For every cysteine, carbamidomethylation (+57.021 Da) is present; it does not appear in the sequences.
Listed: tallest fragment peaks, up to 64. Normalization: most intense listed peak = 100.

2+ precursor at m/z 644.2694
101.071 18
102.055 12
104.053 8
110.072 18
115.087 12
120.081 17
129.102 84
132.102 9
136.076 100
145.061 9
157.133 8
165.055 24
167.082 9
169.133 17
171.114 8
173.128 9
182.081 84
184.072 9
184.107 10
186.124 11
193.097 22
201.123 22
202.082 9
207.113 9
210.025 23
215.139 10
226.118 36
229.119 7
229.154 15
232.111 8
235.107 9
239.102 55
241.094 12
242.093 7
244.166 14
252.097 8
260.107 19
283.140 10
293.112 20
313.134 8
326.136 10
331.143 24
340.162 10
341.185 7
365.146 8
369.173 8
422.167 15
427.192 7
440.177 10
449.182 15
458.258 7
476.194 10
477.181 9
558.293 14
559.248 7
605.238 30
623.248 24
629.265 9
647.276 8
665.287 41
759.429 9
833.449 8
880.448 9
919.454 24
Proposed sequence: QMAYEPQGGSGY
How sure: confident
PTMs: none
Calculated mass: 1286.5238 Da
From protein: Heterogeneous nuclear ribonucleoprotein K (HNRNPK, P61978)
Location: 358-369
Taxon: Homo sapiens
Observed mass: 1286.524 Da
Assigned peaks:
ion	m/z
a1	101.071
imm E	102.055
imm M	104.053
imm Y	136.076
internal GS	145.061
y1	182.081
internal GGS-H2O	184.072
internal GGS	202.082
internal AY-CO	207.113
internal PQ	226.118
a2	232.111
internal AY	235.107
y2	239.102
b2-H2O	242.093
b2	260.107
internal PQG	283.140
internal YE	293.112
b3-H2O	313.134
y3	326.136
b3	331.143
internal PQGG	340.162
y4-H2O	365.146
y5-H2O	422.167
internal PQGGS	427.192
y5	440.177
b4-H2O	476.194
b4-NH3	477.181
b5-H2O	605.238
b5	623.248
y7-H2O	647.276
y7	665.287

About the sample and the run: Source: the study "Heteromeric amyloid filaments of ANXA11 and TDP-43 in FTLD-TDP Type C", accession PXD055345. Sample from Homo sapiens. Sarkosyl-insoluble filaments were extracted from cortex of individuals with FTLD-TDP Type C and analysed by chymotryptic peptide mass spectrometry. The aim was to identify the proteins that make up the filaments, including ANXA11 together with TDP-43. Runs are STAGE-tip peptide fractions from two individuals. Sample details: material: prefrontal cortex, sarkosyl-insoluble filament extract; clinical group: FTLD-TDP type C; extract: sarkosyl-insoluble, chymotrypsin digest; fraction: 1. The proteins underwent chymotrypsin digestion. Instrument and fragmentation method: Q Exactive Plus, HCD.